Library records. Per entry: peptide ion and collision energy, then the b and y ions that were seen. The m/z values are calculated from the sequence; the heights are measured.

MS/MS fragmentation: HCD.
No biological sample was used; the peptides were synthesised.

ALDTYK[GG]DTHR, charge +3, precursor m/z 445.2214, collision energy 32
- 175.119	51 = y1+
- 185.128	35 = b2+
- 207.116	6 = y3++
- 300.155	9 = b3+
- 312.178	32 = y2+
- 385.699	21 = y5++
- 401.203	9 = b4+
- 413.226	53 = y3+
- 467.230	57 = y6++
- 517.754	38 = y7++
- 528.253	95 = y4+
- 575.268	71 = y8++
- 631.810	7 = y9++
- 770.390	100 = y5+
- 933.454	46 = y6+

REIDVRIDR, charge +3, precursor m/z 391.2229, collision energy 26
- 175.119	3 = y1+
- 329.703	100 = y5++
- 403.230	2 = y3+
- 499.275	2 = b8++
- 508.280	2 = y8++
- 514.262	44 = b4+

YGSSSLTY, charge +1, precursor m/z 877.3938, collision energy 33
- 182.081	24 = y1+
- 221.092	75 = b2+
- 283.129	100 = y2+
- 308.124	77 = b3+
- 395.156	16 = b4+
- 482.188	25 = b5+
- 595.272	48 = b6+
- 696.320	44 = b7+